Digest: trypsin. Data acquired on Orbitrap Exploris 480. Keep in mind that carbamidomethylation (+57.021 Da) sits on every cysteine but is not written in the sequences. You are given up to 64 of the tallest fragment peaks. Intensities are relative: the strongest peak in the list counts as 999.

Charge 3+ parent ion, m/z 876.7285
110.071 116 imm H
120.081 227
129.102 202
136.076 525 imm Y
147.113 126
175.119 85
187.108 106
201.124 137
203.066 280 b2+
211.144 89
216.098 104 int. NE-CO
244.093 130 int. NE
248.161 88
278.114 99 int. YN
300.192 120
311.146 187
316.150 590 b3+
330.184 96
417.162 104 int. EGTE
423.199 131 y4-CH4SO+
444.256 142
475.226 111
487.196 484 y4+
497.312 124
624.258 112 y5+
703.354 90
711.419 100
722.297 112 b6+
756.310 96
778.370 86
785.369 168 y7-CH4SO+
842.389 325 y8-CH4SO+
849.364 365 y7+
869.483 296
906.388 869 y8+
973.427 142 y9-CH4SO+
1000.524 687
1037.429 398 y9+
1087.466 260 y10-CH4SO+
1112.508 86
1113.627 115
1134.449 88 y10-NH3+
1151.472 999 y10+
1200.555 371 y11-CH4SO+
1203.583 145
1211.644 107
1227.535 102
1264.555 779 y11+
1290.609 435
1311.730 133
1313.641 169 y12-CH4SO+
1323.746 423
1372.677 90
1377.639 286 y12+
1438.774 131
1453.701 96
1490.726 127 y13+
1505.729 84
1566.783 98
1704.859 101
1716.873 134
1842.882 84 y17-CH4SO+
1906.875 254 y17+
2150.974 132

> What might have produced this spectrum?
SDLYNEGTEELLLNMGPQHPSM(+15.99)H - 98%

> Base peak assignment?
The ion y10+ accounts for m/z 1151.472: the last 10 residues (NMGPQHPSMH), charge 1+.